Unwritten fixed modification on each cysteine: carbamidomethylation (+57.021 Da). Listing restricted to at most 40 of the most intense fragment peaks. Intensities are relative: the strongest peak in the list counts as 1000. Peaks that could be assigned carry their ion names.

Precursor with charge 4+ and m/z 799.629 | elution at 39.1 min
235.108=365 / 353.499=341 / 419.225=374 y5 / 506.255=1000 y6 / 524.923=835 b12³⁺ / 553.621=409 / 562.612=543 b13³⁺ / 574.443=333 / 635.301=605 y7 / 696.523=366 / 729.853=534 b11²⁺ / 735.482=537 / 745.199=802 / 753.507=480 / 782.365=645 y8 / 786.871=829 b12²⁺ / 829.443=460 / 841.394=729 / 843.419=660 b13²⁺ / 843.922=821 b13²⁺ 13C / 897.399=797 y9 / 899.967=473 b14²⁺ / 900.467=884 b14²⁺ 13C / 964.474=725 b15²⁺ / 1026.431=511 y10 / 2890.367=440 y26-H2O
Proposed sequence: MRLEKEIET[Formyl]YHNLLEGGQEDFESSGAGK
Posterior probability: 25%
Measured neutral mass: 3194.487 Da

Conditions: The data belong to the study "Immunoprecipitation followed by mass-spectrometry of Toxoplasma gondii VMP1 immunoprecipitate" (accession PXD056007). Sampled organism(s): Toxoplasma gondii RH. Sample conditions: strain: RH TIR1; material: tachyzoites grown in human foreskin fibroblasts; genotype: parental (RHTIR1); treatment: no auxin (IAA); time: 48 h post-infection; extract: anti-HA immunoprecipitate. Digest: trypsin. These are HCD spectra acquired on Q Exactive HF.